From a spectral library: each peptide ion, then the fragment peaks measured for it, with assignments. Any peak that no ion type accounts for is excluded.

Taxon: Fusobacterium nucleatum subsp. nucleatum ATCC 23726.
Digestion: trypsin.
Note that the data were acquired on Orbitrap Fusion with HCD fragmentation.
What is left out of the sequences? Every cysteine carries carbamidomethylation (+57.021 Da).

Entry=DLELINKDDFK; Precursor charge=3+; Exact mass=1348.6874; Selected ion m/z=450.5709
120.081=222 imm(F)
129.102=305 y1-18
130.086=146 y1-17
147.113=247 y1
201.124=1000 a2
211.108=34 b2-18
215.139=348 int LE-28
225.124=38 int LE-18
228.135=35 int IN
229.119=102 b2
243.134=113 int LE
243.146=32 int NK
244.129=27 int KD
276.171=41 y2-18
294.182=309 y2
358.171=34 int NKD
359.157=59 int KDD
409.209=53 y3
473.200=111 int NKDD
506.225=34 y4-18
524.236=113 y4
652.333=72 y5
749.350=46 y6-17
766.374=139 y6
879.459=67 y7
END
Posterior probability: 99%

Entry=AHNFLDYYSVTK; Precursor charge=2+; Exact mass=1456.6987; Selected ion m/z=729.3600
129.102=385 y1-18
130.086=148 y1-17
136.076=632 imm(Y)
147.113=327 y1
173.129=124 int VT-28
181.109=274 a2
187.108=54 int SV
201.124=108 int VT
209.104=1000 b2
230.150=70 y2-18
234.124=55 int NF-28
248.161=339 y2
252.110=73 int HN
262.119=84 int NF
279.098=68 int DY
305.137=76 b3-18
323.147=263 b3
347.230=79 y3
376.188=61 int FLD
434.262=186 y4
442.221=55 a4
470.217=91 b4
490.232=88 int NFLD
597.327=118 y5
698.328=77 b6
760.390=150 y6
861.393=88 b7
875.418=84 y7
988.500=81 y8
1135.570=68 y9
1249.615=141 y10
END
Posterior probability: 99%

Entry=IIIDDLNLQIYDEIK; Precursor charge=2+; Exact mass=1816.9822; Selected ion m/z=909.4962
147.113=200 y1
199.181=1000 a2
227.176=592 b2
260.197=180 y2
344.146=330 int IDD
356.194=79 int NLQ
371.229=109 y3-18
389.241=106 y3
408.141=129 int YDE
456.246=67 int DLNL
457.230=158 int IIDD
458.190=79 int DDLN
504.268=156 y4
521.226=92 int IYDE
570.315=76 b5
667.331=364 y5
780.415=218 y6
891.448=128 y7-17
1021.557=163 y8
1135.599=182 y9
1248.685=76 y10
1363.709=67 y11
1478.736=135 y12
1591.820=107 y13
END
Posterior probability: 99%

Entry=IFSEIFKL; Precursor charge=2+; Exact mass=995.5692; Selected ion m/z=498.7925
102.055=17 imm(E)
120.081=1000 imm(F)
132.102=21 y1
189.087=65 int SE-28
199.072=23 int SE-18
207.113=47 int FS-28
215.139=39 int EI-28
217.082=493 int SE
217.097=71 int FS-18
233.165=792 a2
235.108=87 int FS
242.187=14 y2-18
243.135=43 int EI
243.171=85 y2-17
260.198=474 y2
261.160=216 b2
276.171=599 int FK
312.156=50 int SEI-18
330.167=478 int SEI
346.140=248 int FSE-18
348.192=22 b3
364.151=238 int FSE
389.256=54 y3-18
407.266=275 y3
449.240=131 a4
459.225=94 b4-18
477.235=154 b4
520.350=66 y4
631.383=14 y5-18
649.393=34 y5
718.415=27 y6-18
736.424=165 y6
865.480=33 b7
883.492=89 y7
END
Posterior probability: 99%

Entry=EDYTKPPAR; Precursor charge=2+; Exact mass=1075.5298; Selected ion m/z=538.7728
136.076=328 imm(Y)
175.119=193 y1
212.140=39 int TK-18
217.082=45 a2
227.067=62 b2-18
230.150=116 int TK
237.124=45 int YT-28
245.077=172 b2
251.103=168 int DY-28
265.119=42 int YT
279.098=212 int DY
326.183=31 y3-17
343.209=90 y3
390.130=31 b3-18
408.140=34 b3
416.738=38 y7^2+
422.251=41 y4-18
423.236=92 y4-17
440.262=1000 y4
474.253=59 y8^2+
491.178=42 b4-18
529.768=31 parent-18^2+
568.358=231 y5
669.405=227 y6
832.466=94 y7
END
Posterior probability: 99%